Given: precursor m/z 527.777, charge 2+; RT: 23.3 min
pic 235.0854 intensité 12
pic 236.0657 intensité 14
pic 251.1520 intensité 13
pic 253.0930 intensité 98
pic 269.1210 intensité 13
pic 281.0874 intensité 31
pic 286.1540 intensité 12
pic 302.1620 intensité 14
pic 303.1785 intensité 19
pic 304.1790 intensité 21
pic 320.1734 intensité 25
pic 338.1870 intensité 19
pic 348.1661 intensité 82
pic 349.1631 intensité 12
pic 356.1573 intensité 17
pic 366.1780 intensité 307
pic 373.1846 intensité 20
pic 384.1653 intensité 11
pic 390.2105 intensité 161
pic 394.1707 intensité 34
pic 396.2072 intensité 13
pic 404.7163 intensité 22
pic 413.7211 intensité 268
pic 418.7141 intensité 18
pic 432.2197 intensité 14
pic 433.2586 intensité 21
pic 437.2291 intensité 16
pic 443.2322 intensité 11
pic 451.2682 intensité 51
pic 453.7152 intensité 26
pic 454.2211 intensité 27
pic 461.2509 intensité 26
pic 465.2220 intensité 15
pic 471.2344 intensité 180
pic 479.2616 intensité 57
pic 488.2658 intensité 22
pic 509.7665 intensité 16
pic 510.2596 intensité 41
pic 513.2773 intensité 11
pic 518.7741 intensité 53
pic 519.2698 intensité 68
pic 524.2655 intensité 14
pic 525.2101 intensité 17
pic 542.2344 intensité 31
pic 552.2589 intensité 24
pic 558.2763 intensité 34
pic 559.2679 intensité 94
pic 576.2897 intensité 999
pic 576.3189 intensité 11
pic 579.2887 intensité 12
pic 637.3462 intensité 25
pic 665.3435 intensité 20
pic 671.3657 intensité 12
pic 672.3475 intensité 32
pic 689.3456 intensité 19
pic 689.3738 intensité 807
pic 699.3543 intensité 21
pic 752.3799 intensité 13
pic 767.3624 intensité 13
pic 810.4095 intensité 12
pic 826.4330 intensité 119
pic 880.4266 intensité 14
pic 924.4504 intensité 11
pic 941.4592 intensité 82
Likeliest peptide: LDHLWSQR
Posterior probability: 0.99
Modifications: none
Formula: C47H71N15O13
Calculated monoisotopic mass: 1053.5356 Da
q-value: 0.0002
Measured neutral mass: 1053.539 Da
Stretches of unproven order: none
Marked peaks: y4+ (576.2897); y5+ (689.3738); b3+ (366.1780); y6++ (413.7211); y7++ (471.2344); y3+ (390.2105); y6+ (826.4330); internal DH (253.0930); y4-NH3+ (559.2679); y7+ (941.4592); b3-H2O+ (348.1661); b4+ (479.2616); precursor-H2O++ (518.7741); a4+ (451.2682); y4-H2O+ (558.2763); y5-NH3+ (672.3475); b4-H2O+ (461.2509); a5+ (637.3462); internal DHLW (552.2589); y6-H2O++ (404.7163); b5+ (665.3435); y3-NH3+ (373.1846); y2+ (303.1785); a3+ (338.1870); internal HLW (437.2291); b7+ (880.4266); internal HLWS (524.2655); internal HL (251.1520); b6+ (752.3799); y5-H2O+ (671.3657); y2-NH3+ (286.1540)

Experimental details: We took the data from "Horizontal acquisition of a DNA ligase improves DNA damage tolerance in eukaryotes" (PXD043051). Sample source (organism): Adineta vaga. Conditions of this sample: material: whole animal soluble protein extract. The digesting enzyme was trypsin. The data come from timsTOF Pro.